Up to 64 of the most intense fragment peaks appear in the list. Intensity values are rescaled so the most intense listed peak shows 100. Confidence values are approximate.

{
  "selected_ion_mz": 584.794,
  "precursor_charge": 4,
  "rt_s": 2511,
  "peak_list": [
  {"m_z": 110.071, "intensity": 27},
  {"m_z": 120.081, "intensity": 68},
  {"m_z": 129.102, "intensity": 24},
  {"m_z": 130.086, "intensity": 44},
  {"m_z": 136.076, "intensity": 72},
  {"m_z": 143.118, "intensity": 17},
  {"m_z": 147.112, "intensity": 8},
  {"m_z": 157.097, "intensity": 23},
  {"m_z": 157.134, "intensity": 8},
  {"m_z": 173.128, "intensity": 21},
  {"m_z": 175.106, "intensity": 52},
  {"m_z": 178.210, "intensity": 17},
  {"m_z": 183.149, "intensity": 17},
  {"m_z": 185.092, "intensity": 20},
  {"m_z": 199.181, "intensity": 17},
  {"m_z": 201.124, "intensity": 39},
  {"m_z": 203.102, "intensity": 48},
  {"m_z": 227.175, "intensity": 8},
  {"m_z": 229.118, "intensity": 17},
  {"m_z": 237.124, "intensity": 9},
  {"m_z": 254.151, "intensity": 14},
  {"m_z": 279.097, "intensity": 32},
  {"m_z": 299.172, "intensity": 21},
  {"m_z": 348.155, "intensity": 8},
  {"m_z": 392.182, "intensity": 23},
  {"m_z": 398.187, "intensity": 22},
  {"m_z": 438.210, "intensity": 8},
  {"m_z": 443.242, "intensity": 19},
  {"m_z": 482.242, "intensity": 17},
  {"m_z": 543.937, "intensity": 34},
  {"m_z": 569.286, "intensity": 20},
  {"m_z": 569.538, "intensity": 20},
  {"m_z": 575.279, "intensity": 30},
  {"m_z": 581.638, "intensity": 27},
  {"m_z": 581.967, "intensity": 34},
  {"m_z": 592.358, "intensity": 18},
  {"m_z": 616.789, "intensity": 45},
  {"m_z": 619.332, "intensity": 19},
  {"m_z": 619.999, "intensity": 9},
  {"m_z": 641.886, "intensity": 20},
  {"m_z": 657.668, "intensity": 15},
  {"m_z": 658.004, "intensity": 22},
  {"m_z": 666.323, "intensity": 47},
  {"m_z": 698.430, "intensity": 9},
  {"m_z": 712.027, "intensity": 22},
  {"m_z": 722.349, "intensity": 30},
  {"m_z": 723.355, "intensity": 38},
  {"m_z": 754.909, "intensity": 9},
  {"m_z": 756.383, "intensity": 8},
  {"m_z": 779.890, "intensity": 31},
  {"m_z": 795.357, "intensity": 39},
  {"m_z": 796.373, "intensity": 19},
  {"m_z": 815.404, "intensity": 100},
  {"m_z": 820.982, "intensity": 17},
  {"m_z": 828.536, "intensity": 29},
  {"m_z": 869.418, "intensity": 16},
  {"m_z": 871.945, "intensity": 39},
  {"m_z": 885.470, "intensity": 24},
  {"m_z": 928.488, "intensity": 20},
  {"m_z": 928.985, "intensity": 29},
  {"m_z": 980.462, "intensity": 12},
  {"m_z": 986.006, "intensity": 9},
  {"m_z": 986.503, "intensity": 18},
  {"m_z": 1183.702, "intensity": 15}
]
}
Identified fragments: 110.071 = Imm-H | 136.076 = Imm-Y | 175.106 = a2 | 185.092 = b2-18 | 199.181 = LI-28 internal | 201.124 = DL-28 internal | 203.102 = b2 | 227.175 = LI internal | 229.118 = DL internal | 279.097 = YD internal | 299.172 = IAN internal | 348.155 = b3-18 | 392.182 = YDL internal | 398.187 = y7^2 | 438.210 = HDGK internal | 482.242 = y4 | 543.937 = y15^3 | 581.638 = y16^3 | 581.967 = y16^3 M+1 | 616.789 = y11^2 | 619.332 = y17^3 | 657.668 = y18^3 | 658.004 = y18^3 M+1 | 666.323 = y12^2 | 712.027 = y19^3 | 779.890 = y14^2 | 795.357 = y7 | 796.373 = y7 M+1 | 815.404 = y15^2 | 871.945 = y16^2 | 928.488 = y17^2 | 928.985 = y17^2 M+1 | 980.462 = y9 | 986.006 = y18^2 | 986.503 = y18^2 M+1
Suggested sequence: TTYDLIANIVHDGKPSEGSYR
Reliability: high, 99%
Next best: none
PTMs: none
Chemical formula: C102H158N28O35
Theoretical neutral mass: 2335.1444 Da
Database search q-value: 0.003
Termini: one end was not made by the enzyme
Order not fixed by the main ion series: N8-I9, H11-D12, G13-K14, P15-E17, G18-R21

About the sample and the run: Sample details: run type: standard; material: synthetic tryptic peptide pool. Recorded with HCD fragmentation (instrument: Orbitrap Fusion ETD). Sample: chemically synthesised peptides.